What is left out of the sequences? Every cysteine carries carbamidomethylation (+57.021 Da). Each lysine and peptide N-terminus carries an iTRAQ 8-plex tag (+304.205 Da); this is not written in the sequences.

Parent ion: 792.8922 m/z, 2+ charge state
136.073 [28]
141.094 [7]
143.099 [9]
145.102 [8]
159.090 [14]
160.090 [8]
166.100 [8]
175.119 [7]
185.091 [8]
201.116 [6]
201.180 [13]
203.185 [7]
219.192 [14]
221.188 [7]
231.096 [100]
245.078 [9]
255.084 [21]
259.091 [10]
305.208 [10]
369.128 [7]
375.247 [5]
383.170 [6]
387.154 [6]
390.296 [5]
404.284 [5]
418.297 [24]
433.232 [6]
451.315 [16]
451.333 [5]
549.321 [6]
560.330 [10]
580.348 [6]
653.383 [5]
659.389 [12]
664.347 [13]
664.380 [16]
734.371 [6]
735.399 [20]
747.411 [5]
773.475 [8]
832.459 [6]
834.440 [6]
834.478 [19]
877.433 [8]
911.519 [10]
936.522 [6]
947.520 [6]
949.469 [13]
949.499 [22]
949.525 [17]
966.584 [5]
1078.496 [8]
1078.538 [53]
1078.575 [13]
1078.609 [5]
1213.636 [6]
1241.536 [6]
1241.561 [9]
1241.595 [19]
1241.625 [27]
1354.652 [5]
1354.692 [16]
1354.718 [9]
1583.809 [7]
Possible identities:
1) LMDAVDEYIPD	secure
Error: +0.2 ppm; Backbone bonds with an ion: 7 of 10; Order not fixed by the main ion series: M2-A4, P10-D11
Ions assigned: 231.096: y2 | 1078.538: b7 | 136.073: Imm-Y | 418.297: b1 | 949.499: b6 | 735.399: b4 | 1241.595: b8 | 834.478: b5 | 1354.692: b9 | 390.296: a1

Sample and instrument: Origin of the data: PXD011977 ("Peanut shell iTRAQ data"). Sample organism: Arachis hypogaea. Recorded for this sample: run type: fraction series; material: shell; extract: high-pH reversed-phase peptide fraction; itraq channels: mixed treatment conditions. enzyme=trypsin. The spectra were recorded on TripleTOF 5600.